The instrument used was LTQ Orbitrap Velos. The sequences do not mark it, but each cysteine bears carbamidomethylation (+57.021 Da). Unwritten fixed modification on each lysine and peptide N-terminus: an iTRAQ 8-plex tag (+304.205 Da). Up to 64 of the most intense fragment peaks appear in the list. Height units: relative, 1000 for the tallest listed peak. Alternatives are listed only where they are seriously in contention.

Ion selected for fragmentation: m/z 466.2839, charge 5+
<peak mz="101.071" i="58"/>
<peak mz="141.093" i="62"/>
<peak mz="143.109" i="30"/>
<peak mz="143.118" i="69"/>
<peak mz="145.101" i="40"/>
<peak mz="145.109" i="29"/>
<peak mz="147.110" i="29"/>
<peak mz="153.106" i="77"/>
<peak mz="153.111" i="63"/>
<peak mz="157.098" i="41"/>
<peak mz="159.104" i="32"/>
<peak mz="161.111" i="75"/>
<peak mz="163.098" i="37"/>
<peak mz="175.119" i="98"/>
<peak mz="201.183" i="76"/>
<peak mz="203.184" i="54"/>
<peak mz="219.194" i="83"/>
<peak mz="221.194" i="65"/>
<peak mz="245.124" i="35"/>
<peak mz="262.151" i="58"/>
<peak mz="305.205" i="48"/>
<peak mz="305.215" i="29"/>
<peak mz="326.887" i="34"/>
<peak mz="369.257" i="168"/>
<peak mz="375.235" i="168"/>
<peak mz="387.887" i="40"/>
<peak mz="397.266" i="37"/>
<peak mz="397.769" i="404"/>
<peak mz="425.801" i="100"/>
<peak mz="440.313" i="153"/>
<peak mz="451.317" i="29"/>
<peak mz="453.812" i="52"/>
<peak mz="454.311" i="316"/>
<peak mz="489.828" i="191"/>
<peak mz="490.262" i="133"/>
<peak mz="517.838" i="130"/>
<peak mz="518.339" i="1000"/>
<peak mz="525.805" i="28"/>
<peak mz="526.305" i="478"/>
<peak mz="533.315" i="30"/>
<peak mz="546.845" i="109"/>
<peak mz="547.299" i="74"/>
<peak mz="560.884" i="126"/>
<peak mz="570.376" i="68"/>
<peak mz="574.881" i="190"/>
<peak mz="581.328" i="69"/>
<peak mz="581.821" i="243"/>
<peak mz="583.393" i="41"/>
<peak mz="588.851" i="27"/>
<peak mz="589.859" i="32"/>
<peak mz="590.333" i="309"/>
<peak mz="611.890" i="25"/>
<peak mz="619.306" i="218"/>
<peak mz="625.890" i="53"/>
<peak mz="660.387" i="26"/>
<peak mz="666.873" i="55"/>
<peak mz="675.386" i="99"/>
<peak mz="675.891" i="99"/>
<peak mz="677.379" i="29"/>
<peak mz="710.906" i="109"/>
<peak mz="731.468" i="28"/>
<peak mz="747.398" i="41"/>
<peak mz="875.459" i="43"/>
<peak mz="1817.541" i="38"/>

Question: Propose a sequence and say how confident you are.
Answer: KGLAGIQKEDLSR (confidence 0.99)

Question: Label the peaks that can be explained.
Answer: 518.339 -> b5++, 526.305 -> y6++, 397.769 -> b2++, 454.311 -> b3++, 590.333 -> y7++, 581.821 -> y7-NH3++, 619.306 -> y5, 489.828 -> b4++, 574.881 -> b6++, 369.257 -> b1++, 375.235 -> y3, 490.262 -> y4, 710.906 -> y10++, 675.891 -> y9++ isotope, 675.386 -> y9++, 175.119 -> y1, 581.328 -> y7-H2O++, 570.376 -> b8+++, 262.151 -> y2, 101.071 -> imm Q, 666.873 -> y9-NH3++, 245.124 -> y2-NH3, 677.379 -> internal-KED, 305.215 -> intact tag, 731.468 -> internal-GIQK

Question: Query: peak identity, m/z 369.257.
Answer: m/z 369.257 is assigned as b1++, that is, the first residue (K), charge 2+.